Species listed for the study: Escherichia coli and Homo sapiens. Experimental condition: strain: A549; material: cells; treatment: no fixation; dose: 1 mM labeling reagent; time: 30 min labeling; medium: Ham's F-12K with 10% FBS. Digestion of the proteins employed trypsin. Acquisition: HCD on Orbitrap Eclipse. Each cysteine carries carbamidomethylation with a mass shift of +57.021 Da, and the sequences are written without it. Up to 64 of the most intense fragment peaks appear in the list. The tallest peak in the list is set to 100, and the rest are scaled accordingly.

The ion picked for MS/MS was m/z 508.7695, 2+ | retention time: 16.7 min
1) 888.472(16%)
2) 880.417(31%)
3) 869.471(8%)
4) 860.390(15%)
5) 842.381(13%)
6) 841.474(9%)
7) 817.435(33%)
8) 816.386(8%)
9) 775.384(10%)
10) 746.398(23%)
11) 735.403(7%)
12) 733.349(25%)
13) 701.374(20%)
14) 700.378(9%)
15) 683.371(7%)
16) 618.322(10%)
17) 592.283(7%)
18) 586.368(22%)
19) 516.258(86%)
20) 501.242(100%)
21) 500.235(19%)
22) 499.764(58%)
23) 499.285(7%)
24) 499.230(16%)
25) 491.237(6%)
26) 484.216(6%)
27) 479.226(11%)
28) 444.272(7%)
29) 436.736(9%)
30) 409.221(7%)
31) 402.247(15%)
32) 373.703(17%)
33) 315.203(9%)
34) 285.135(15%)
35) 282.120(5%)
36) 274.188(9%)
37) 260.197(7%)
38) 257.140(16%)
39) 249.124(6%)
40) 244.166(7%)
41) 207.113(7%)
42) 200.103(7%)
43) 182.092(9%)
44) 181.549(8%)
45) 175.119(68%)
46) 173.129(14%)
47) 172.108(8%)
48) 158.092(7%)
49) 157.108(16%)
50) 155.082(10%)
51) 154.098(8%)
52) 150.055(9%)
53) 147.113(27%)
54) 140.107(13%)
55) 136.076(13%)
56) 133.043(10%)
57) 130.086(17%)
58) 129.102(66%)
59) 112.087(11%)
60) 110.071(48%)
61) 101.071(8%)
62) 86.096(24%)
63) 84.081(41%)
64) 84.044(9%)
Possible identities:
* QAACK[Propionyl]QVR | fairly confident, 90%
Modified residues: propionylation on K5 | Chemical formula: C41H73N15O13S | Error: +1.1 ppm | Share of listed intensity explained: 30% | Bond coverage: 7 of 7 | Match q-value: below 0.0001 | Protein: Myosin-9 (MYH9, P35579) | Order not fixed by the main ion series: none
Fragment matches:
m/z 175.119: y1
m/z 274.188: y2
m/z 402.247: y3
m/z 586.368: y4
m/z 746.398: y5
m/z 373.703: y5++
m/z 817.435: y6
m/z 409.221: y6++
m/z 888.472: y7
m/z 200.103: b2
m/z 157.108: y1-H2O
m/z 158.092: y1-NH3
m/z 182.092: b2-H2O
m/z 101.071: a1
m/z 172.108: a2
m/z 499.764: precursor-H2O++
m/z 84.044: Imm-Q-NH3
m/z 112.087: Imm-R-NH3
m/z 133.043: Imm-C(cam)